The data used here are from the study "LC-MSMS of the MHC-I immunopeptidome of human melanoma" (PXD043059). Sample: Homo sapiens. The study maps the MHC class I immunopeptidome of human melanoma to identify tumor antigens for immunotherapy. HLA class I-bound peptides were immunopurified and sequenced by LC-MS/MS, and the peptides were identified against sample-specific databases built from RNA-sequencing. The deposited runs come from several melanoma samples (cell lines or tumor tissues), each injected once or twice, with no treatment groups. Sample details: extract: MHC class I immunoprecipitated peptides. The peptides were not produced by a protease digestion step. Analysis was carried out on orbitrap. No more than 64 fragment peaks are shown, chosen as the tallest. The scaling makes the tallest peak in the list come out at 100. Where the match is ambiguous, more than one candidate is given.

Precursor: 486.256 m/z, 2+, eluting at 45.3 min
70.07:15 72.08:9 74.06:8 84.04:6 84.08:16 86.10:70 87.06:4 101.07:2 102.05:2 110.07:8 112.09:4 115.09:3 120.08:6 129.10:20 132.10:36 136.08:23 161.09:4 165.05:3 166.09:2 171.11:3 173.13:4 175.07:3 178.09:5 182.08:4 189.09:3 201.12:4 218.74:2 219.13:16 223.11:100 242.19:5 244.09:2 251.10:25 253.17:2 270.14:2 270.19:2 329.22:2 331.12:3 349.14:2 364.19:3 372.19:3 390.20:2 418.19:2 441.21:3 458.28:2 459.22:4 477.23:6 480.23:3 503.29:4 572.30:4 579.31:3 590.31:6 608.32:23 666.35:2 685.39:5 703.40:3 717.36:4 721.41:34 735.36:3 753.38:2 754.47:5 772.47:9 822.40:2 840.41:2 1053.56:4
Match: SYIKSSSSL
Posterior probability: 0.99
PTMs: none
Monoisotopic mass: 970.4971 Da
Matched intensity: 68%
Backbone bonds with an ion: 7 of 8
Species: Homo sapiens
Stretches of unproven order: S1-Y2
Peaks accounted for: 84.08 [immonium K-NH3], 86.10 [immonium L/I], 132.10 [y1], 136.08 [immonium Y], 175.07 [SS internal], 201.12 [y2-H2O], 219.13 [y2], 223.11 [a2], 242.19 [IK internal], 251.10 [b2], 329.22 [IKS internal], 349.14 [SSSS internal], 364.19 [b3], 390.20 [KSSS internal], 480.23 [y5], 579.31 [b5], 590.31 [y6-H2O], 608.32 [y6], 666.35 [b6], 703.40 [y7-H2O], 721.41 [y7], 735.36 [b7-H2O], 753.38 [b7], 822.40 [b8-H2O], 840.41 [b8]